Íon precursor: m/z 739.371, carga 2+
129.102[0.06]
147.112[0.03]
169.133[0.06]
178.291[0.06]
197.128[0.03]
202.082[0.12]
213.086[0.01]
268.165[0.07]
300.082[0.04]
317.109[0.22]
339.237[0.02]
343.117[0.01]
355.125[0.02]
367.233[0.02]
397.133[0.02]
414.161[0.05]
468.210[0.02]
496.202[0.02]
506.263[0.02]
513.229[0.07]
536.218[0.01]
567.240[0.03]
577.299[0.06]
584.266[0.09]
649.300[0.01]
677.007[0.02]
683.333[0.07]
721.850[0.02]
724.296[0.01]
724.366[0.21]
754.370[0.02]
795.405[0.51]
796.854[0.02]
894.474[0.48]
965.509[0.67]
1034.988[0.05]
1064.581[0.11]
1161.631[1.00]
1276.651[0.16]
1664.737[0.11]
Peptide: SNDPVAVAFADMLK [near certain, 99%]
Modifications: none
Molecular formula: C65H104N16O21S
Cleavages seen: 10 of 13
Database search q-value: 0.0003
Protein: Tropomodulin-3 (Tmod3, Q9JHJ0)
Position in protein: 239-252
Species: Mus musculus
Observed mass: 1476.727 Da
Fragment assignments: 129.102 -> y1-H2O; 147.112 -> y1; 169.133 -> internal PV-CO; 197.128 -> internal PV; 202.082 -> b2; 213.086 -> internal DP; 268.165 -> internal PVA; 300.082 -> b3-NH3; 317.109 -> b3; 367.233 -> internal PVAV; 397.133 -> b4-NH3; 414.161 -> b4; 496.202 -> b5-NH3; 506.263 -> y4; 513.229 -> b5; 567.240 -> b6-NH3; 577.299 -> y5; 584.266 -> b6; 683.333 -> b7; 724.366 -> y6; 754.370 -> b8; 795.405 -> y7; 894.474 -> y8; 965.509 -> y9; 1064.581 -> y10; 1161.631 -> y11; 1276.651 -> y12

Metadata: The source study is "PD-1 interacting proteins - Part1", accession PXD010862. Sample: Mus musculus. The peptides come from proteins digested with trypsin. Acquisition was done on Orbitrap Fusion Lumos. Note that fragments of known charge are reported as if singly charged.